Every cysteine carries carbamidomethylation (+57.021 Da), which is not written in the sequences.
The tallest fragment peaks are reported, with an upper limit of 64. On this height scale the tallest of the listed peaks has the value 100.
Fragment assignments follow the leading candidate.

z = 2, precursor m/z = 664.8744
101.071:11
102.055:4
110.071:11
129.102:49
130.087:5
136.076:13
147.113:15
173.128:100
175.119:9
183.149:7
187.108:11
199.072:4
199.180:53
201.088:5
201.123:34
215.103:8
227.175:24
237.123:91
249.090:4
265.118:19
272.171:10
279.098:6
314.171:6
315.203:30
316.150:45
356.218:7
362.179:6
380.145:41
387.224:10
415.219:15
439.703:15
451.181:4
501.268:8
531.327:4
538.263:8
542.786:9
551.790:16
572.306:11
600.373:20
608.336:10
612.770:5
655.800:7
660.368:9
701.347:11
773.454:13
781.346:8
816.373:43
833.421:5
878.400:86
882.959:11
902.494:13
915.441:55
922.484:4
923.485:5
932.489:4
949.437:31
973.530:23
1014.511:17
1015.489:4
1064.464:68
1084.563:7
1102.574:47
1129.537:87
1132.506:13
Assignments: 147.11 is y1, 531.33 is y4, 660.37 is y5, 773.45 is y6, 902.49 is y7, 973.53 is y8, 1102.57 is y9, 551.79 is y9++, 608.34 is y10++, 227.18 is b2, 356.22 is b3, 129.10 is y1-H2O, 130.09 is y1-NH3, 1084.56 is y9-H2O, 542.79 is y9-H2O++, 199.18 is a2, 101.07 is Imm-Q, 102.06 is Imm-E
What it could be: {"LIEAELEQQKK": 0.99}
Modifications: none
Elemental formula: C58H101N15O20
Monoisotopic mass: 1327.7347 Da
Precursor error: -0.4 ppm
Intensity explained: 24%
Bond coverage: 8 of 10
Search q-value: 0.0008
Neutral mass: 1327.734 Da
Peptide ends: one end was not made by the enzyme

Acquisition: Protease: trypsin. Instrument: Orbitrap Exploris 480 (fragmentation by HCD).